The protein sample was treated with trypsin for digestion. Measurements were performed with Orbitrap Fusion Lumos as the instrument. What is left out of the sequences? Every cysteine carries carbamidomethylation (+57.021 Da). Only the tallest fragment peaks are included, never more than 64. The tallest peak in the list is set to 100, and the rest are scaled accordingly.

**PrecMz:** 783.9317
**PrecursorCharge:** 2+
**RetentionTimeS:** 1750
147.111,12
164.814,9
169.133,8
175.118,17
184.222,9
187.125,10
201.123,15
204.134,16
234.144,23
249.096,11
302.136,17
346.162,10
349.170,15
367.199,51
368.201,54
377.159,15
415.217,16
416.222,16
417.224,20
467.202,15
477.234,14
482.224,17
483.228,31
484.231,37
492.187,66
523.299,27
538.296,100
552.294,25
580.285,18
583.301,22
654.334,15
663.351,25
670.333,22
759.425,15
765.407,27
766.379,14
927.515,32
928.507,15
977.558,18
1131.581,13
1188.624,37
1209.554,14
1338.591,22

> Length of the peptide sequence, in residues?
14 residues in total.

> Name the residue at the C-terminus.
K, that is, lysine.

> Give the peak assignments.
- 147.111: y1 +K
- 234.144: y2 +S
- 349.170: y3 +D
- 477.234: y4 +Q
- 1131.581: y10
- 1188.624: y11 +G
- 663.351: y12++ +H
- 977.558: b9
- 654.334: y12-H2O++

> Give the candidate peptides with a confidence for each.
1. KLHGTAQQLLQDSK | 99%

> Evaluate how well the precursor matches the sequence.
With a calculated m/z of 783.9336, the error comes to -2.4 ppm.

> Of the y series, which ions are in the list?
y1, y2, y3, y4, y10, y11 and y12.

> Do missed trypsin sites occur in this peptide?
1 (after K1).

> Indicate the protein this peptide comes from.
Serine/threonine-protein kinase N2 (PKN2, Q16513), residues 171 to 184.